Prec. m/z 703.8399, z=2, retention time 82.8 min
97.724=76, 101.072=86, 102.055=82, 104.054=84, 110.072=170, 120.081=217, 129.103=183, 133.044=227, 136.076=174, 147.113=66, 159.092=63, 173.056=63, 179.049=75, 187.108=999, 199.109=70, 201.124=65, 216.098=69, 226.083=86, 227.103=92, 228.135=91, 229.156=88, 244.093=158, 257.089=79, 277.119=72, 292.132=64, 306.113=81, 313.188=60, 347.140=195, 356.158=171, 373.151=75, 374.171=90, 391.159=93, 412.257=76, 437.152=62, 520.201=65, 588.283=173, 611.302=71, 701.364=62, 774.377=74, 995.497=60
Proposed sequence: ENFELKEGIC(cam)PA, probability 99%
PTMs: carbamidomethylation on C10 | Molecular formula: C61H95N15O21S | Precursor mass error: +7.4 ppm | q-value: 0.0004 | Species: Nematostella vectensis | Neutral mass: 1405.665 Da
Fragment annotation:
mz,ion
187.108,y2
133.044,Imm-C(cam)
120.081,Imm-F
347.140,y3
244.093,b2
391.159,b3
226.083,b2-H2O
102.055,a1
373.151,b3-H2O
774.377,y7
277.119,internal FE
216.098,a2
520.201,b4

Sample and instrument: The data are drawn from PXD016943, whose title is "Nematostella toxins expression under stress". The material is from Nematostella vectensis. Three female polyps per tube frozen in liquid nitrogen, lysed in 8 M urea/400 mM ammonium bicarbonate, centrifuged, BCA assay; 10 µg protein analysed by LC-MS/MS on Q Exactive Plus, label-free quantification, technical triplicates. Conditions of this sample: material: whole polyps (3 females pooled); strain: North Carolina population; treatment: control (20 °C, normal conditions). Digestion enzyme: trypsin. Frag. method: HCD.